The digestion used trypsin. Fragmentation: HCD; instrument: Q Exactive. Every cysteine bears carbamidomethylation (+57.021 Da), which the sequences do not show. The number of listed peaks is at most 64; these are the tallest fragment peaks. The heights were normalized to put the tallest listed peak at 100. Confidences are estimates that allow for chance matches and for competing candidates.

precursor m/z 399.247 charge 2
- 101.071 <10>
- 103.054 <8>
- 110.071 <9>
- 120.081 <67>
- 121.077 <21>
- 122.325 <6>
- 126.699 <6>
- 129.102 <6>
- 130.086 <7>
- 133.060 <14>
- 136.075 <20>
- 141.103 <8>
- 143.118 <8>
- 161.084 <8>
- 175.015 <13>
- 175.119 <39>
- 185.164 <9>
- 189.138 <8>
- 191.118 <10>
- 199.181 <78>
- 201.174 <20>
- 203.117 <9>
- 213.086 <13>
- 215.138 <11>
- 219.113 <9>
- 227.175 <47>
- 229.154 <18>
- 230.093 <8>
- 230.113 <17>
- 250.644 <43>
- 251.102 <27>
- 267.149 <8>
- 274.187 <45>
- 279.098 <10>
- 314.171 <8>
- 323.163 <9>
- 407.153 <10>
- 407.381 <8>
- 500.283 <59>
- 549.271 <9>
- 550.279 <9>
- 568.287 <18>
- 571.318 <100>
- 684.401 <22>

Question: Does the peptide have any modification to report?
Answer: No reportable modification.

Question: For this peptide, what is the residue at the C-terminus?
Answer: Residue: arginine (R).

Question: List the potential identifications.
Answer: LLAPEVR (near certain, 98%)

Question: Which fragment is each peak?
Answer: 175.119 = y1, 199.181 = a2, 227.175 = b2, 250.644 = y4^2+, 274.187 = y2, 500.283 = y4, 571.318 = y5, 684.401 = y6